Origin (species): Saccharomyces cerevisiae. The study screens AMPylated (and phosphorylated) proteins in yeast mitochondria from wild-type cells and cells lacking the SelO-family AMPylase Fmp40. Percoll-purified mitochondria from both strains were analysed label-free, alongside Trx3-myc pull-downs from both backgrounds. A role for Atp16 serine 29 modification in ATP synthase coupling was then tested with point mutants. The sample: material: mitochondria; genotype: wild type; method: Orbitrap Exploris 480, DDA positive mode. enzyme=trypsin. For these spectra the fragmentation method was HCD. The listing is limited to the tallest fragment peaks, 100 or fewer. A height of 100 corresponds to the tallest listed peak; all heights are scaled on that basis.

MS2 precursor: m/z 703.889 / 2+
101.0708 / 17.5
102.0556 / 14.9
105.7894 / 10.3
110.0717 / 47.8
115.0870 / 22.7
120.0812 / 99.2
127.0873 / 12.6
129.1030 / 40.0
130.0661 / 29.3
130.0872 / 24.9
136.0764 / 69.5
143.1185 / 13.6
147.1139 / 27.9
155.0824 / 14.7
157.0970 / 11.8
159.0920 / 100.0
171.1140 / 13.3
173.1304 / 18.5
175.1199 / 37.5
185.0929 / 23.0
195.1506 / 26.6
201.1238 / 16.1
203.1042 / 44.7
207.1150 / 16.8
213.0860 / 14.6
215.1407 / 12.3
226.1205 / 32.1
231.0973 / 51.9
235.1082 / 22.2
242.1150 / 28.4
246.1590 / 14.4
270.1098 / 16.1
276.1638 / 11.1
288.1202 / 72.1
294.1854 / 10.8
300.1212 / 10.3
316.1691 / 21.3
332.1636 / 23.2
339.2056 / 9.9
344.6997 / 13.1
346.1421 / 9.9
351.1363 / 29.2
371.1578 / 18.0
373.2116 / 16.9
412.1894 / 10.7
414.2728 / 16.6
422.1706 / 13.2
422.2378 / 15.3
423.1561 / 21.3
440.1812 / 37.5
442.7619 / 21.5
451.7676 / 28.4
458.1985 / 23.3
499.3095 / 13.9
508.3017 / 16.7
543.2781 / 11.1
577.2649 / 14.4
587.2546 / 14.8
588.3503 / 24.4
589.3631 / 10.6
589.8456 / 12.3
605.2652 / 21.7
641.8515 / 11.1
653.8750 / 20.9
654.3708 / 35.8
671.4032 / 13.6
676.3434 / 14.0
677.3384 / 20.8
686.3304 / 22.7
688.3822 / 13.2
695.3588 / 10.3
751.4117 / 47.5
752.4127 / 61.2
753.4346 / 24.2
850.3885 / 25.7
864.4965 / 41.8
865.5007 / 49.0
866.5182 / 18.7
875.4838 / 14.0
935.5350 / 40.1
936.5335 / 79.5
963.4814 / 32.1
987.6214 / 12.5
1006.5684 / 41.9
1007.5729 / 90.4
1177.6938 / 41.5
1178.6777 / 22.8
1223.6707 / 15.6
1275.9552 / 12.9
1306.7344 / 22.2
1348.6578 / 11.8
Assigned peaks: y1 (175.1199), y2 (246.1590), y6 (588.3503), y7 (751.4117), y8 (864.4965), y9 (935.5350), y10 (1006.5684), b2 (231.0973), b3 (288.1202), b6 (543.2781), b2-18 (213.0860), b3-18 (270.1098), a2 (203.1042), E immonium (102.0556), Y immonium (136.0764)
Possible peptides:
- TEGLAALYTGLAAR - high
Chemical formula: C62H103N17O20; Theoretical neutral mass: 1405.7565 Da; Intensity explained: 23%; Neutral mass: 1405.763 Da